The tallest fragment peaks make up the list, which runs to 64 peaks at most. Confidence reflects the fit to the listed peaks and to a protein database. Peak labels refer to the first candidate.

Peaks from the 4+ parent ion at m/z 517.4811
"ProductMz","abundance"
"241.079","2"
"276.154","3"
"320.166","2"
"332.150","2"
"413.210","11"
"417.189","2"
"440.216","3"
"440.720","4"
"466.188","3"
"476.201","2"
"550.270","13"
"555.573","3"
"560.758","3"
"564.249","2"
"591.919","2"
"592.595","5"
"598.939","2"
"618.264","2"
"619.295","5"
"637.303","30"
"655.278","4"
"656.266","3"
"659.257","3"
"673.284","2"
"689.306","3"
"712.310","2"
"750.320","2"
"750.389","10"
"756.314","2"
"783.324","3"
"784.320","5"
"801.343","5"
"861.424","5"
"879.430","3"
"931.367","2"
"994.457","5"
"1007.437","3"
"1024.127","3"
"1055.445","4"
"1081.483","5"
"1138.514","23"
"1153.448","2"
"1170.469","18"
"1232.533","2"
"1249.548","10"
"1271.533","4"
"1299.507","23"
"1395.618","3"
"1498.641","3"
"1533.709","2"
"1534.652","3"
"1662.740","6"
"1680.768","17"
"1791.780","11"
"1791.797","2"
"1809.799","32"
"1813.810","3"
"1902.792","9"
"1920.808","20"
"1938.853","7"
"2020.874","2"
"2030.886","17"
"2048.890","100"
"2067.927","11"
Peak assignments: [(241.08, "b2-NH3"), (276.15, "y2"), (413.21, "y3"), (440.22, "y7(2+)"), (550.27, "y4"), (560.76, "y10-H2O(2+)"), (619.30, "y5-H2O"), (637.30, "y5"), (655.28, "b5-NH3"), (659.26, "b11(2+)"), (689.31, "y12-H2O(2+)"), (750.32, "b13-H2O(2+)"), (750.39, "y6"), (783.32, "b6-H2O"), (784.32, "b6-NH3"), (801.34, "b6"), (861.42, "y7-H2O"), (879.43, "y7"), (994.46, "y8"), (1055.45, "b9-H2O"), (1081.48, "y9"), (1138.51, "y10"), (1170.47, "b10-H2O"), (1249.55, "y11-NH3"), (1299.51, "b11-H2O"), (1395.62, "y12"), (1533.71, "y13-H2O"), (1662.74, "y14-H2O"), (1680.77, "y14"), (1791.78, "b15"), (1791.80, "y15-H2O"), (1809.80, "y15"), (1902.79, "b16-H2O"), (1920.81, "b16"), (1938.85, "y16")]
Potential peptides:
1. QEEEREQGSDEISHHEK - confident
Mods: none
Molecular formula: C82H127N27O36
Calculated monoisotopic mass: 2065.8937 Da
Bonds covered: 15 of 16
Precursor neutral mass: 2065.895 Da

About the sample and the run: Species sampled: Homo sapiens. The proteins underwent trypsin digestion. Acquisition instrument: timsTOF Pro. Multiply charged fragments may be listed at their singly charged m/z, since the data were charge-deconvoluted.